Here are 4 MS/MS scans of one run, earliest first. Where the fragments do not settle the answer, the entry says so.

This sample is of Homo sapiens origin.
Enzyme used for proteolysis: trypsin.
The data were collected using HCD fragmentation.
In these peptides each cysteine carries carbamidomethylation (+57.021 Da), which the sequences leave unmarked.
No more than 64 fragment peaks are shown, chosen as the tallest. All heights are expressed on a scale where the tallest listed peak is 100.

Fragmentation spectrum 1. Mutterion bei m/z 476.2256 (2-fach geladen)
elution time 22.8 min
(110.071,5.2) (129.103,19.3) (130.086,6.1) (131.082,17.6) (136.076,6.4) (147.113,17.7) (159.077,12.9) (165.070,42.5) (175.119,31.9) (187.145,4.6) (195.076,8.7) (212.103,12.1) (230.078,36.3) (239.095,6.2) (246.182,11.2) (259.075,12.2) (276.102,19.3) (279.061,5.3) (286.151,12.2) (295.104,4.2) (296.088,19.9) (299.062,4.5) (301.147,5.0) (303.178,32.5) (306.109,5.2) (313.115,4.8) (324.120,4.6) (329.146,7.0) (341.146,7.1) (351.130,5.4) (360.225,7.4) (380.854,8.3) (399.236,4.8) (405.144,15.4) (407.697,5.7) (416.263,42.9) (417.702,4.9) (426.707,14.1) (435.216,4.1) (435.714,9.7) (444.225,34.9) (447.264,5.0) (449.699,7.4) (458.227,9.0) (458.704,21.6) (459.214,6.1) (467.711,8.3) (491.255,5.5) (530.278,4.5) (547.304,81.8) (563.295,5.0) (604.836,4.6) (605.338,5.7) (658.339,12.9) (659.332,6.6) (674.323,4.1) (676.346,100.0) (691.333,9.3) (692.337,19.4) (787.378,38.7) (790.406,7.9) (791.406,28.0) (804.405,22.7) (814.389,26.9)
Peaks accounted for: 175.119 (y1), 303.178 (y2), 416.263 (y3), 547.304 (y4), 676.346 (y5), 804.405 (y6), 276.102 (b2), 405.144 (b3), 286.151 (y2-NH3), 399.236 (y3-NH3), 530.278 (y4-NH3), 658.339 (y5-H2O), 787.378 (y6-NH3), 212.103 (b2-CH4SO), 259.075 (b2-NH3), 341.146 (b3-CH4SO), 444.225 (p-CH4SO²⁺), 467.711 (p-NH3²⁺)
Peptide: M[Oxidation]QEMLQR (confidence 99%)
Formula: C37H66N12O13S2 | Cleavages seen: 6 of 6 | Protein match: Septin-5 (SEPTIN5, Q99719)

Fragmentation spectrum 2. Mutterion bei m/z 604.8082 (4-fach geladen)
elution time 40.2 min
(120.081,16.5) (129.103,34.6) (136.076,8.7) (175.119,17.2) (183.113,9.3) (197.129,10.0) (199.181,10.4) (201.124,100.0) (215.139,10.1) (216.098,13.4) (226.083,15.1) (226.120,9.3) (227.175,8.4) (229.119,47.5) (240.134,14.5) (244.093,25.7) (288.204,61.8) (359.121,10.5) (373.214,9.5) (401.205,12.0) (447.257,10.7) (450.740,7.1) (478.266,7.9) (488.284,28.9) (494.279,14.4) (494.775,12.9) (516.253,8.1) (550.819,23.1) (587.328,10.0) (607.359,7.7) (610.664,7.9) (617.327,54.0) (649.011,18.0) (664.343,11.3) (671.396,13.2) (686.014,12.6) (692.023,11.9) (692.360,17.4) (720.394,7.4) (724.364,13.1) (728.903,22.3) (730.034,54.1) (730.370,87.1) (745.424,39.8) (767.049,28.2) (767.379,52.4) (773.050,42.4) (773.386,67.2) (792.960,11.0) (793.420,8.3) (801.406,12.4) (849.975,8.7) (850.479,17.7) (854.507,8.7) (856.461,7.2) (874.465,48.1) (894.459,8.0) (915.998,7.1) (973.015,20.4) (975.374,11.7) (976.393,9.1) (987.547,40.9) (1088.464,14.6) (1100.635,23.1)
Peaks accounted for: 175.119 (y1), 288.204 (y2), 488.284 (y4), 617.327 (y5), 745.424 (y6), 373.214 (y6²⁺), 874.465 (y7), 987.547 (y8), 494.279 (y8²⁺), 1100.635 (y9), 550.819 (y9²⁺), 607.359 (y10²⁺), 671.396 (y11²⁺), 728.903 (y12²⁺), 792.960 (y13²⁺), 849.975 (y14²⁺), 610.664 (y15³⁺), 973.015 (y16²⁺), 649.011 (y16³⁺), 692.023 (y17³⁺), 730.034 (y18³⁺), 773.050 (y19³⁺), 229.119 (b2), 856.461 (y7-H2O), 720.394 (y12-NH3²⁺), 201.124 (a2), 199.181 (internal IL-CO), 216.098 (internal EN-CO), 226.083 (internal EN-H2O), 227.175 (internal IL), 244.093 (internal EN), 359.121 (internal NED), 692.360 (y17³⁺ M+1), 730.370 (y18³⁺ M+1), 773.386 (y19³⁺ M+1), 850.479 (y14²⁺ M+1)
Peptide: VENEDMNKDQILLEKEAELR (confidence 99%)
Formula: C101H170N28O38S | Cleavages seen: 18 of 19 | Protein match: Septin-2 (SEPTIN2, Q15019)

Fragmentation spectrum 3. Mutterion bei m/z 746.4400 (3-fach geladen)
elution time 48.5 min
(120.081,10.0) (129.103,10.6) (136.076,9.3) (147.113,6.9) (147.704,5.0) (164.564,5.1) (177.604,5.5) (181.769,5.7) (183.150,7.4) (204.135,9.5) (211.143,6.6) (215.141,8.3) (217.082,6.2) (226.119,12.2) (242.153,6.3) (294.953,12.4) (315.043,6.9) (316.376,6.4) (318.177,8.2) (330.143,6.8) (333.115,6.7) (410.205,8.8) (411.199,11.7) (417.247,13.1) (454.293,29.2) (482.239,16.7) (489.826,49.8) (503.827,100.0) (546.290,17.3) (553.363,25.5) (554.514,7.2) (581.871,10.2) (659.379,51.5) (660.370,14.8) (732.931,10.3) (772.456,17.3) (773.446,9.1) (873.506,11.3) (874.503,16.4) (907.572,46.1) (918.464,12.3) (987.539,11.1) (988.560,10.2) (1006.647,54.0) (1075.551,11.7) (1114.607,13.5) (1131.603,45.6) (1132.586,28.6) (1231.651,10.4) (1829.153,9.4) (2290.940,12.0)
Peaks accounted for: 147.113 (y1), 204.135 (y2), 318.177 (y3), 417.247 (y4), 546.290 (y5), 659.379 (y6), 772.456 (y7), 873.506 (y8), 987.539 (y9), 1131.603 (y11), 907.572 (b8), 454.293 (b8²⁺), 1006.647 (b9), 503.827 (b9²⁺), 553.363 (b10²⁺), 581.871 (b11²⁺), 732.931 (b14²⁺), 129.103 (y1-H2O), 183.150 (internal LP-CO), 211.143 (internal LP), 215.141 (internal TI), 874.503 (y8 M+1)
Peptide: IKDRLPLAVVGSNTIIEVNGK selected as M+1 (confidence 80%) or IKDRLPLAVVGSN[Deamidated]TIIEVNGK (confidence 5%)
Protein match: Septin-7 (SEPTIN7, Q16181)

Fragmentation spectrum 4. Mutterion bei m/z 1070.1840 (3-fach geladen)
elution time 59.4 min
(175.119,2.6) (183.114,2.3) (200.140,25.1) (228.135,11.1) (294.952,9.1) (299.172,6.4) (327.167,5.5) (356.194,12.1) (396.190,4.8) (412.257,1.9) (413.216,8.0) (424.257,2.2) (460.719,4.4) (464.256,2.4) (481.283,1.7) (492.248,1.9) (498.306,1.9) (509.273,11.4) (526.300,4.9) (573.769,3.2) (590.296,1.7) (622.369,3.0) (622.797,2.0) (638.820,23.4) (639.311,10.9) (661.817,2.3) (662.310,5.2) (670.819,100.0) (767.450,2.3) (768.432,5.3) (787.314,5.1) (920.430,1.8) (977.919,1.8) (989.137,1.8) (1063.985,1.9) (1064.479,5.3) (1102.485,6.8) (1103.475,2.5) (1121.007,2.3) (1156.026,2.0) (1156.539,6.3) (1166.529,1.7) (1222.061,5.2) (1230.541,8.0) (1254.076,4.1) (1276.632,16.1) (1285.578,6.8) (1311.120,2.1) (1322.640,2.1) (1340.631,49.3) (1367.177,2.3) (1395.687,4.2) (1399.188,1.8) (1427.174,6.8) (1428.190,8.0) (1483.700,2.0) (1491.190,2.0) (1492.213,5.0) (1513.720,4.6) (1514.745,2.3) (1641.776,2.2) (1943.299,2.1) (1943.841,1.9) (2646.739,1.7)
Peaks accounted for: 175.119 (y1), 920.430 (y7), 460.719 (y7²⁺), 573.769 (y9²⁺), 1340.631 (y11), 670.819 (y11²⁺), 977.919 (y17²⁺), 1063.985 (y19²⁺), 1156.026 (y21²⁺), 1285.578 (y23²⁺), 1427.174 (y26²⁺), 1491.190 (y27²⁺), 228.135 (b2), 356.194 (b3), 413.216 (b4), 526.300 (b5), 767.450 (b7), 1276.632 (y11-CH4SO), 638.820 (y11-CH4SO²⁺), 661.817 (y11-H2O²⁺), 662.310 (y11-NH3²⁺), 396.190 (b4-NH3), 509.273 (b5-NH3), 200.140 (a2), 498.306 (a5), 299.172 (internal LQG), 412.257 (internal LQGL)
Peptide: NLQGLLQMAITAGSEEPDPPPEPM[Oxidation]SEERR (confidence 90%)
Formula: C134H218N38O49S2 | Cleavages seen: 13 of 28 | Protein match: Hsp70-binding protein 1 (HSPBP1, Q9NZL4)